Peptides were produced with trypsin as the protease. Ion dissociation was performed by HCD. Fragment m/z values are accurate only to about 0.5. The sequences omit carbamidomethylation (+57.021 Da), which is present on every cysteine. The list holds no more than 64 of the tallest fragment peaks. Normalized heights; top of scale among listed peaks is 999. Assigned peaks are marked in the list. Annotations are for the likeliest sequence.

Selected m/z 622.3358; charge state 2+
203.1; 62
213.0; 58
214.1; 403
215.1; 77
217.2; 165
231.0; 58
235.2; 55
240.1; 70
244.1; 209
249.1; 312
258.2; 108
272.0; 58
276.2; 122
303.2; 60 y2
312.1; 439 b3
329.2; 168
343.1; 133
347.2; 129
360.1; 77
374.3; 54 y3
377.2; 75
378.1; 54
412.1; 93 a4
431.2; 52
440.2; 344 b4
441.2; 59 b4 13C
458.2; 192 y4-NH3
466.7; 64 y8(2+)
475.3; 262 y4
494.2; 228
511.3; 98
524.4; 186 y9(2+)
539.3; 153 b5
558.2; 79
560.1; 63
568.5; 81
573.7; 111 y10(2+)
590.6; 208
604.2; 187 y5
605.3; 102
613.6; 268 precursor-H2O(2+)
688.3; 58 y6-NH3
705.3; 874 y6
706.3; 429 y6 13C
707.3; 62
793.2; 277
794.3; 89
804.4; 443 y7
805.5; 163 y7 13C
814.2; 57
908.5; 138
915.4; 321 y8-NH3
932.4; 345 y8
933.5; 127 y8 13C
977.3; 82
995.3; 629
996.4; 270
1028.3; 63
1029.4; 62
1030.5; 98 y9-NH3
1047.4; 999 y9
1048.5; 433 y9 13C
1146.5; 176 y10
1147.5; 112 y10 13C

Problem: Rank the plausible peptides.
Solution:
* PVDQVTETAKR 0.99

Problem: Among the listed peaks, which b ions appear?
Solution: b3, b4 and b5.

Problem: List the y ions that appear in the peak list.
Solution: y2, y3, y4, y5, y6, y7, y8, y9 and y10.